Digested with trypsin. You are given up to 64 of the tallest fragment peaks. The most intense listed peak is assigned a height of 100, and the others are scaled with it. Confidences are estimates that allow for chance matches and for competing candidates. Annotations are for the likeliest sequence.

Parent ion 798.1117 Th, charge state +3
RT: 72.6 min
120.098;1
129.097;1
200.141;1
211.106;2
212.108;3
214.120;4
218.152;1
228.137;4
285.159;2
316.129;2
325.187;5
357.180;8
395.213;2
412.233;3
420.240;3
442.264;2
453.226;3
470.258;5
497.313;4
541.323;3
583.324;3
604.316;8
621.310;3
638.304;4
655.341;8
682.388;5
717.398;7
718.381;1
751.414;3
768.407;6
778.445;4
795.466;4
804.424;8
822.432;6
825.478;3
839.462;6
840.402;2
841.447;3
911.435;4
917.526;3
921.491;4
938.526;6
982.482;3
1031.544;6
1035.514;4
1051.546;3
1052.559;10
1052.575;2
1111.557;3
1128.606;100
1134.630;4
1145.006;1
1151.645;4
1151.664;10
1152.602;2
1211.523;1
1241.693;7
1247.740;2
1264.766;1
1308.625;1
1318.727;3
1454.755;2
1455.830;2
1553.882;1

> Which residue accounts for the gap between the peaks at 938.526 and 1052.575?
The difference is 114.049, which corresponds to asparagine (N), residue mass 114.043.

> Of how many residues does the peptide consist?
Its length is 22 residues.

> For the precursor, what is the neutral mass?
2391.313 Da, the result of (m/z minus 1.00728) times 3.

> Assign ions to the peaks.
{"y2": 218.152, "y5": 604.316, "y6": 717.398, "y7": 804.424, "y8": 917.526, "y9": 1031.544, "y10": 1128.606, "y11": 1241.693, "y14": 1553.882, "b2": 228.137, "b3": 357.180, "b4": 470.258, "b6": 655.341, "b8": 839.462, "b9": 938.526, "b10": 1052.575, "b11": 1151.645, "y10-NH3": 1111.557, "b2-NH3": 211.106, "b4-NH3": 453.226, "b6-NH3": 638.304, "b8-NH3": 822.432, "b9-NH3": 921.491, "b11-NH3": 1134.630, "a2": 200.141, "a4": 442.264, "internal-VN": 214.120, "internal-AVN": 285.159, "internal-WE": 316.129, "internal-IPN": 325.187}

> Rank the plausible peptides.
#1 LNEIANLAVNVIPNLSLWEAAK, 99%